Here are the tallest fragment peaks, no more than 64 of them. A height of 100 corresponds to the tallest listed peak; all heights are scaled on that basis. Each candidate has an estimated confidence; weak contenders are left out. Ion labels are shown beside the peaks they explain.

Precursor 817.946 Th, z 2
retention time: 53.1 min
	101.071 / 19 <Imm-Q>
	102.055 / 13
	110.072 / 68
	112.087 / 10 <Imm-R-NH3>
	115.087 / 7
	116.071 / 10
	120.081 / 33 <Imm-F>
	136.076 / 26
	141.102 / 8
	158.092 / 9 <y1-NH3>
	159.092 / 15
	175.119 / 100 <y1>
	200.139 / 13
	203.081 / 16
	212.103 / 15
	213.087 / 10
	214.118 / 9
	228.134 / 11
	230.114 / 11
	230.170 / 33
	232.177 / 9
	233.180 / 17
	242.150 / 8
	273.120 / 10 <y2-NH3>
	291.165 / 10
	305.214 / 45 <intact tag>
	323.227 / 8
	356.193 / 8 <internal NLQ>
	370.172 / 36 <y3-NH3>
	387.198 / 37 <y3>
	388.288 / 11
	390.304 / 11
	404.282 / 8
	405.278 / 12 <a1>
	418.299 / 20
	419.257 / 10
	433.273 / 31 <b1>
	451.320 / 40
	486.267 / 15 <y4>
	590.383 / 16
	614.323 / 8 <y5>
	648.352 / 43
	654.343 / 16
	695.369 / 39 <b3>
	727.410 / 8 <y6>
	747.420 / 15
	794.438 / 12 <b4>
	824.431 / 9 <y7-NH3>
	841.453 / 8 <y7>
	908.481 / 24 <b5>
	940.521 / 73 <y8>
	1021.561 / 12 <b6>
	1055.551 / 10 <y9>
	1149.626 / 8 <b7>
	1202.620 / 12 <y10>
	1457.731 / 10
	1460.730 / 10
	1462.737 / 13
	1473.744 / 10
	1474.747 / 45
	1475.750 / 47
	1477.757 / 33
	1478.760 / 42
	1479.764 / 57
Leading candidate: (+304.21)-QFDVNLQVPDR [high, 99%]
Chemical formula: C66[13C]7H116N18[15N]2O22; Calculated monoisotopic mass: 1633.8749 Da; Bonds covered: 9 of 10; Species: Homo sapiens; Neutral mass: 1633.877 Da

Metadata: This sample is of Homo sapiens origin. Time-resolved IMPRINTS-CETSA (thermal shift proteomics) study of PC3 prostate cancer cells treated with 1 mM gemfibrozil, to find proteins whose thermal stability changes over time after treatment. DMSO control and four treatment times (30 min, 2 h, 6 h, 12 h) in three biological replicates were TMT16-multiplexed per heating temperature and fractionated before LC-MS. Recorded for this sample: strain: PC3; fraction: 8. Protein digestion was performed with trypsin. Instrument = Q Exactive; fragmentation = HCD.